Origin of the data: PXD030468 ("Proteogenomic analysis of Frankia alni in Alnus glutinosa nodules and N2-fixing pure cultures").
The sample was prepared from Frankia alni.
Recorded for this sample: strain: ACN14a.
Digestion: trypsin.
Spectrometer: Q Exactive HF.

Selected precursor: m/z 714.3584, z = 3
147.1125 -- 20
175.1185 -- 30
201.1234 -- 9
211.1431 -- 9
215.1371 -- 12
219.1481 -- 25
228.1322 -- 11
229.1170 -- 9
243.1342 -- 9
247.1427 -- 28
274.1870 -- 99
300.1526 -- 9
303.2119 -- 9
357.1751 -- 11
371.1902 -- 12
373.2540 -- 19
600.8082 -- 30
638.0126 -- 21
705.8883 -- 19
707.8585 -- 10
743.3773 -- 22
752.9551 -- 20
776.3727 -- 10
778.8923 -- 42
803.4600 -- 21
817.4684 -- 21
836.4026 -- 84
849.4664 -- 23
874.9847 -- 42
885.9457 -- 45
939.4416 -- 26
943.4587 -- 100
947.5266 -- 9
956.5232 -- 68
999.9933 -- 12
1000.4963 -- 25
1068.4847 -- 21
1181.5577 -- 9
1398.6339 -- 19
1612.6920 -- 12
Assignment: AAIDVDAAVDAVRPVC[Carbamidomethyl]EDVR, 0.99
Modifications: carbamidomethylation on C16 | Precursor mass error: -2.3 ppm | Cleavages seen: 10 of 19 | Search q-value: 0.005 | From protein: Histidinol dehydrogenase (hisD, Q0RFU6) | Location: 24-43 | Species: Frankia alni
Interpreted peaks: y1 at 175.12, int ID-CO at 201.12, int ID at 229.12, y2 at 274.19, int AID at 300.15, int VDAA at 357.18, b4 at 371.19, y10++ at 600.81, y12++ at 707.86, y13++ at 743.38, y14++ at 778.89, y15++ at 836.40, y16++ at 885.95, y17++ at 943.46, y18++ at 999.99, y18++ 13C at 1000.50